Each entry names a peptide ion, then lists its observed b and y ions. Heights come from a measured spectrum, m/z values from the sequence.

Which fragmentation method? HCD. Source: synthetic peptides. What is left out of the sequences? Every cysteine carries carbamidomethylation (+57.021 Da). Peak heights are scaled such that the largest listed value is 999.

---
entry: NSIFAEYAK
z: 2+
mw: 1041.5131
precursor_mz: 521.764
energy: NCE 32
productMz: [147.113, 202.082, 218.150, 315.166, 364.684, 381.213, 421.226, 462.235, 510.256, 581.293, 662.314, 728.361, 841.445, 928.477]
i: [62, 303, 96, 185, 29, 182, 8, 7, 122, 332, 3, 999, 288, 62]
assignment: ["y1", "b2", "y2", "b3", "y6 2+", "y3", "y7 2+", "b4", "y4", "y5", "b6", "y6", "y7", "y8"]

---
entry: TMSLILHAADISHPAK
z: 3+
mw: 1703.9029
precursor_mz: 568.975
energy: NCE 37
productMz: [147.113, 218.150, 233.095, 315.203, 320.127, 433.212, 452.262, 455.243, 523.773, 539.294, 580.315, 636.857, 652.378, 693.399, 736.915, 767.405, 796.439, 802.435, 838.442, 909.479, 1046.538, 1053.540, 1159.622, 1253.656, 1272.706]
i: [201, 155, 300, 999, 85, 11, 101, 7, 527, 131, 189, 95, 156, 44, 205, 127, 8, 22, 302, 540, 365, 12, 149, 6, 27]
assignment: ["y1", "y2", "b2", "y3", "b3", "b4", "y4", "y9 2+", "y10 2+", "y5", "y11 2+", "y12 2+", "y6", "y13 2+", "y14 2+", "y7", "b7", "y15 2+", "y8", "y9", "y10", "b10", "y11", "b12", "y12"]

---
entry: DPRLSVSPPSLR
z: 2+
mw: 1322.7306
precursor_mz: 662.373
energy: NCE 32
productMz: [175.119, 288.203, 556.333, 569.341, 604.859, 656.373, 842.473, 955.557]
i: [28, 2, 5, 6, 999, 6, 6, 9]
assignment: ["y1", "y2", "y10 2+", "y5", "y11 2+", "y6", "y8", "y9"]

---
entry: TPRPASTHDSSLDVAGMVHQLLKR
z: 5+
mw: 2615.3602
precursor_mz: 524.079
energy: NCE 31
productMz: [175.119, 199.108, 303.214, 342.208, 355.209, 361.215, 384.894, 397.753, 416.298, 417.917, 424.722, 447.288, 455.885, 482.236, 512.808, 523.299, 525.752, 529.382, 541.319, 569.268, 576.837, 625.810, 657.441, 683.323, 711.378, 732.857, 734.364, 794.500, 796.887, 848.437, 893.568, 963.464]
i: [57, 7, 17, 21, 8, 35, 68, 150, 29, 8, 13, 91, 46, 68, 67, 6, 70, 42, 641, 184, 568, 69, 80, 999, 21, 134, 12, 88, 8, 13, 17, 7]
assignment: ["y1", "b2", "y2", "y8 3+", "b3", "y9 3+", "y10 3+", "y6 2+", "y3", "y11 3+", "b8 2+", "y7 2+", "b13 3+", "b9 2+", "y8 2+", "b5", "b10 2+", "y4", "y9 2+", "b11 2+", "y10 2+", "b12 2+", "y5", "b13 2+", "b7", "b14 2+", "b21 3+", "y6", "b16 2+", "b8", "y7", "b9"]

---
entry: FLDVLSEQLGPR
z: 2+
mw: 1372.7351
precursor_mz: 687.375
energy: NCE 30
productMz: [175.119, 261.160, 272.172, 329.193, 376.187, 442.277, 475.255, 570.336, 588.339, 699.378, 786.410, 899.495, 998.563, 1045.556, 1113.590, 1226.674]
i: [38, 264, 68, 174, 637, 80, 143, 116, 15, 204, 947, 999, 290, 9, 990, 55]
assignment: ["y1", "b2", "y2", "y3", "b3", "y4", "b4", "y5", "b5", "y6", "y7", "y8", "y9", "b9", "y10", "y11"]

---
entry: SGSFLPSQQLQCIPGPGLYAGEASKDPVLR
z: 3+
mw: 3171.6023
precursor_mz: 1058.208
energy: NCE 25
productMz: [145.061, 175.119, 232.093, 288.203, 379.161, 443.261, 484.324, 492.245, 507.783, 536.293, 571.812, 589.298, 599.351, 653.344, 676.330, 727.446, 786.923, 804.389, 814.478, 815.433, 863.960, 885.515, 920.502, 1000.517, 1014.558, 1045.531, 1064.546, 1071.579, 1121.089, 1142.616, 1173.590, 1185.118, 1249.147, 1292.663, 1305.680, 1341.189, 1393.676, 1397.731, 1446.705, 1475.785, 1572.838, 1629.859, 1726.912, 1839.996, 1867.937]
i: [15, 63, 74, 15, 191, 14, 490, 183, 5, 40, 41, 19, 42, 43, 14, 19, 83, 25, 52, 58, 999, 53, 95, 107, 19, 32, 85, 93, 92, 75, 28, 60, 18, 41, 58, 570, 6, 35, 51, 7, 19, 18, 169, 9, 7]
assignment: ["b2", "y1", "b3", "y2", "b4", "y8 2+", "y4", "b5", "y9 2+", "y10 2+", "y11 2+", "b6", "y5", "y12 2+", "b7", "y6", "y15 2+", "b8", "y7", "y16 2+", "y17 2+", "y8", "y18 2+", "y19 2+", "y9", "b10", "y20 2+", "y10", "y21 2+", "y11", "b11", "y22 2+", "y23 2+", "y24 2+", "y12", "y25 2+", "b27 2+", "y26 2+", "b13", "y14", "y15", "y16", "y17", "y18", "b18"]

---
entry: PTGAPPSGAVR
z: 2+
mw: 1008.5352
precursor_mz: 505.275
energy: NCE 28
productMz: [175.119, 199.108, 256.129, 327.166, 342.195, 424.219, 456.749, 586.331, 683.383, 754.421, 811.442, 912.490]
i: [64, 182, 149, 614, 325, 55, 33, 114, 999, 44, 394, 190]
assignment: ["y1", "b2", "b3", "b4", "y7 2+", "b5", "y10 2+", "y6", "y7", "y8", "y9", "y10"]

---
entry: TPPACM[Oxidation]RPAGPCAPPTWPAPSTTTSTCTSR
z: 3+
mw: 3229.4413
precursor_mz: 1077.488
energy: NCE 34
productMz: [175.119, 199.108, 296.160, 523.229, 599.772, 635.291, 656.783, 683.817, 711.309, 740.828, 776.857, 789.355, 812.357, 913.404, 924.433, 1014.452, 1055.476, 1101.484, 1198.537, 1269.574, 1366.627, 1383.597, 1485.156, 1516.678, 1552.706, 1653.754, 1750.807, 1847.859]
i: [50, 132, 130, 34, 183, 46, 56, 112, 69, 59, 82, 56, 93, 70, 389, 88, 46, 83, 587, 188, 999, 198, 162, 42, 89, 38, 67, 39]
assignment: ["y1", "b2", "b3", "y4", "y11 2+", "y12 2+", "b12 2+", "y13 2+", "y6", "b14 2+", "y14 2+", "b15 2+", "y7", "y8", "y17 2+", "y9", "b10", "y10", "y11", "y12", "y13", "b13", "b28 2+", "y28 2+", "y14", "y15", "y16", "y17"]

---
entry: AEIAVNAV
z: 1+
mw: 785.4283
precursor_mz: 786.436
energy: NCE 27
productMz: [118.086, 189.123, 201.087, 303.166, 314.171, 385.208, 402.235, 473.272, 484.277, 586.356, 598.320, 669.357]
i: [2, 16, 98, 112, 417, 999, 121, 70, 499, 61, 159, 462]
assignment: ["y1", "y2", "b2", "y3", "b3", "b4", "y4", "y5", "b5", "y6", "b6", "b7"]

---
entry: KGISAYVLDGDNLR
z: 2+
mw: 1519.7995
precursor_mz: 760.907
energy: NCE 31
productMz: [175.119, 186.124, 288.203, 299.208, 386.240, 402.246, 457.277, 517.273, 574.294, 620.340, 689.321, 719.409, 802.405, 832.493, 901.474, 947.520, 1064.537, 1119.568, 1135.574, 1222.606, 1233.611, 1335.690, 1346.695, 1392.712]
i: [255, 131, 46, 419, 160, 425, 385, 27, 999, 288, 444, 288, 899, 123, 789, 240, 782, 130, 416, 804, 55, 107, 26, 485]
assignment: ["y1", "b2", "y2", "b3", "b4", "y3", "b5", "y4", "y5", "b6", "y6", "b7", "y7", "b8", "y8", "b9", "y9", "b11", "y10", "y11", "b12", "y12", "b13", "y13"]

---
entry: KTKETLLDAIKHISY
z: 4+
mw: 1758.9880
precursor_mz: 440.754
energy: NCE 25
productMz: [182.081, 230.150, 269.113, 294.671, 324.179, 334.194, 351.213, 358.245, 380.721, 382.197, 407.755, 416.240, 425.243, 460.273, 465.269, 473.753, 487.287, 497.968, 500.787, 519.256, 526.979, 530.295, 544.638, 586.837, 588.335, 637.361, 647.351, 689.906, 701.419, 701.882]
i: [980, 59, 535, 39, 44, 31, 90, 22, 32, 29, 70, 328, 104, 190, 199, 159, 35, 183, 143, 31, 999, 352, 256, 127, 33, 73, 141, 131, 66, 39]
assignment: ["y1", "b2", "y2", "b5 2+", "y5 2+", "b9 3+", "b6 2+", "b3", "y6 2+", "y3", "b7 2+", "y7 2+", "y11 3+", "b12 3+", "b8 2+", "y8 2+", "b4", "b13 3+", "b9 2+", "y4", "b14 3+", "y9 2+", "y14 3+", "y10 2+", "b5", "y11 2+", "y5", "b12 2+", "b6", "y12 2+"]

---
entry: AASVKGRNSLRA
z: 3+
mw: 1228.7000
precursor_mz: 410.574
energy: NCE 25
productMz: [143.081, 230.114, 387.222, 451.270, 500.804, 544.320, 579.839]
i: [148, 32, 409, 277, 148, 999, 205]
assignment: ["b2", "b3", "y7 2+", "y8 2+", "y9 2+", "y10 2+", "y11 2+"]